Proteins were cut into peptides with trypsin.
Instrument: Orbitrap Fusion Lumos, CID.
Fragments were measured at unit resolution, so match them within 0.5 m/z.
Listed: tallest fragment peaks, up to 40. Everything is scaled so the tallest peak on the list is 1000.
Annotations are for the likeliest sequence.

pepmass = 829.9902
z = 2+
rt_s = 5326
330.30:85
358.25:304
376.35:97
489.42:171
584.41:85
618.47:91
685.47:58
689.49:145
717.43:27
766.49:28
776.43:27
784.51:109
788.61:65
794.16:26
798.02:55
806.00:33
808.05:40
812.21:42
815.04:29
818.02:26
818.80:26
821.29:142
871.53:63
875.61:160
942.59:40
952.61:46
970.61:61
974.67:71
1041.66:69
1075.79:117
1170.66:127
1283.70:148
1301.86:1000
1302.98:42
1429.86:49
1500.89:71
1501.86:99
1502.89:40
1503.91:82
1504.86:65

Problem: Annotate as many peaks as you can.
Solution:
  330.30 a1
  358.25 b1
  376.35 y1
  489.42 y2
  584.41 b3
  618.47 y3
  685.47 b4
  689.49 y4
  766.49 b5-H2O
  784.51 b5
  788.61 y5
  821.29 p-H2O^2+
  871.53 b6
  875.61 y6
  942.59 a7
  952.61 b7-H2O
  970.61 b7
  974.67 y7
  1041.66 b8
  1075.79 y8
  1170.66 b9
  1283.70 b10
  1301.86 y10
  1302.98 y10 iso1

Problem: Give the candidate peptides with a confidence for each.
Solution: [TMT6plex]-QPETVSVAELK[TMT6plex]
Probability: 99%

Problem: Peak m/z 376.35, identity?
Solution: The annotation at m/z 376.35 is y1, which stands for the last residue (K), charge 1+.

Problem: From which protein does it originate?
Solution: Mdm2-binding protein (MTBP, Q96DY7), residues 490 to 500.

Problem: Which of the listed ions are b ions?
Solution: b1, b3, b4, b5, b6, b7, b8, b9 and b10.

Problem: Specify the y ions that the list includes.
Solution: y1, y2, y3, y4, y5, y6, y7, y8 and y10.